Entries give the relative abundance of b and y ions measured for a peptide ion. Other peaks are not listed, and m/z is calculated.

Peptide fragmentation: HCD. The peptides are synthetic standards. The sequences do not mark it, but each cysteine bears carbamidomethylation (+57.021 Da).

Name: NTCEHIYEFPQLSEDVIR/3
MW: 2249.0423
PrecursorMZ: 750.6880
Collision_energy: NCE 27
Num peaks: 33
175.119 5 y_1
216.098 3 b_2
288.203 3 y_2
359.690 1 y_6++
387.271 7 y_3
416.232 1 y_7++
459.692 1 b_7++
480.261 2 y_8++
502.298 9 y_4
505.171 1 b_4
524.214 8 b_8++
528.788 100 y_9++
597.748 7 b_9++
602.322 13 y_10++
631.341 15 y_5
642.230 9 b_5
646.274 7 b_10++
710.304 8 b_11++
718.373 70 y_6
755.314 16 b_6
766.846 5 b_12++
810.362 1 b_13++
831.457 54 y_7
873.446 1 y_14++
918.377 9 b_7
959.516 19 y_8
1017.983 2 y_16++
1047.420 43 b_8
1056.568 40 y_9
1194.488 56 b_9
1203.637 2 y_10
1332.679 1 y_11
1419.600 3 b_11

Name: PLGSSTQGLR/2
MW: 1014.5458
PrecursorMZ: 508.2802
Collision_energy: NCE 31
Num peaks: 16
175.119 4 y_1
211.144 17 b_2
268.166 5 b_3
288.203 1 y_2
345.224 3 y_3
355.198 2 b_4
374.701 1 y_7++
442.230 1 b_5
459.754 2 y_9++
473.283 3 y_4
574.331 6 y_5
661.363 8 y_6
671.336 1 b_7
748.395 10 y_7
805.416 100 y_8
918.500 39 y_9

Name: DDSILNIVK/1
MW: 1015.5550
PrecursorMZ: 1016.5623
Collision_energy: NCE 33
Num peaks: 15
147.113 16 y_1
231.061 13 b_2
246.181 27 y_2
318.093 77 b_3
359.265 24 y_3
431.177 100 b_4
473.308 59 y_4
544.261 64 b_5
586.392 39 y_5
658.304 54 b_6
699.476 4 y_6
771.388 60 b_7
786.508 17 y_7
870.457 7 b_8
901.535 4 y_8

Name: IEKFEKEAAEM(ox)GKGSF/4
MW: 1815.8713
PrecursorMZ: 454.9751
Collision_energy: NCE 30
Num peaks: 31
166.086 100 y_1
243.134 38 b_2
253.118 18 y_2
310.140 3 y_3
321.649 9 y_6++
349.522 2 b_9+++
371.229 3 b_3
388.221 3 b_6++
392.536 6 b_10+++
438.235 11 y_4
441.548 1 b_11+++
452.742 6 b_7++
488.261 10 b_8++
495.256 87 y_5
518.297 6 b_4
522.261 4 b_14+++
523.779 12 b_9++
525.589 3 y_14+++
551.271 15 b_15+++
568.603 4 y_15+++
588.301 15 b_10++
642.292 22 y_6
647.340 9 b_5
661.818 3 b_11++
690.329 5 b_12++
723.832 6 y_13++
771.334 3 y_7
775.435 3 b_6
904.477 2 b_7
975.515 2 b_8
1046.552 1 b_9

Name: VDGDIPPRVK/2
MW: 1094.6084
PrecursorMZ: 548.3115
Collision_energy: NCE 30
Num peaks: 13
147.113 12 y_1
215.103 15 b_2
272.124 2 b_3
298.698 6 y_5++
387.151 31 b_4
441.264 3 y_8++
498.777 7 y_9++
499.335 6 y_4
500.235 6 b_5
596.388 100 y_5
709.472 14 y_6
881.520 15 y_8
996.547 9 y_9

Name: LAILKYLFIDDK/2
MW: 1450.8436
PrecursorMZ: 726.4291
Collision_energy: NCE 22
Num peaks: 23
147.113 21 y_1
185.128 21 b_2
262.140 100 y_2
298.213 68 b_3
377.167 31 y_3
411.297 36 b_4
490.251 18 y_4
539.392 11 b_5
577.826 21 y_9++
634.368 81 y_10++
637.319 42 y_5
669.887 24 y_11++
702.455 19 b_6
750.403 30 y_6
815.539 36 b_7
913.467 90 y_7
962.607 24 b_8
1041.562 53 y_8
1075.691 26 b_9
1154.646 37 y_9
1190.718 55 b_10
1267.730 9 y_10
1305.745 23 b_11

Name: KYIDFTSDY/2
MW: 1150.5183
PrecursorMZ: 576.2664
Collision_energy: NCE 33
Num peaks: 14
182.081 100 y_1
292.166 7 b_2
297.108 43 y_2
334.176 1 b_5++
384.140 5 y_3
384.700 1 b_6++
405.250 25 b_3
485.188 3 y_4
520.277 25 b_4
632.256 1 y_5
667.345 21 b_5
768.393 9 b_6
855.425 6 b_7
970.452 21 b_8

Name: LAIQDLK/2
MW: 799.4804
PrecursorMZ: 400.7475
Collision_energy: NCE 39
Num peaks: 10
147.113 72 y_1
185.128 49 b_2
260.197 100 y_2
298.213 1 b_3
308.687 1 y_5++
375.224 40 y_3
503.282 24 y_4
541.298 2 b_5
616.366 22 y_5
687.404 21 y_6

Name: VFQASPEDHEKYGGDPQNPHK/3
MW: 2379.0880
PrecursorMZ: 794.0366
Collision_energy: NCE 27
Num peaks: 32
147.113 1 y_1
247.144 30 b_2
284.172 3 y_2
360.693 2 y_6++
375.203 29 b_3
381.224 16 y_3
446.240 10 b_4
495.267 3 y_4
533.272 6 b_5
556.760 1 y_10++
620.807 3 y_11++
685.328 4 y_12++
716.331 4 b_12++
720.379 77 y_6
753.858 16 y_13++
811.371 6 y_14++
830.866 11 b_15++
835.406 2 y_7
875.893 4 y_15++
892.427 4 y_8
924.419 74 y_16++
949.449 15 y_9
967.935 64 y_17++
1000.443 2 b_18++
1003.454 100 y_18++
1067.483 37 y_19++
1112.512 12 y_10
1140.496 1 b_10
1141.017 7 y_20++
1240.607 4 y_11
1369.650 1 y_12
1506.708 2 y_13

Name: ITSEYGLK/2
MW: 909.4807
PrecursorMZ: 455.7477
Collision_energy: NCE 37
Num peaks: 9
147.113 57 y_1
215.139 24 b_2
260.197 38 y_2
317.218 88 y_3
480.282 100 y_4
609.324 18 y_5
651.298 3 b_6
696.356 82 y_6
797.404 82 y_7

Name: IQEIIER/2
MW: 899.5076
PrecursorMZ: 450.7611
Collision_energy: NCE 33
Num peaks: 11
175.119 30 y_1
242.150 26 b_2
265.668 2 y_4++
304.162 14 y_2
371.193 8 b_3
394.219 3 y_6++
417.246 20 y_3
484.277 2 b_4
530.330 25 y_4
659.372 100 y_5
787.431 33 y_6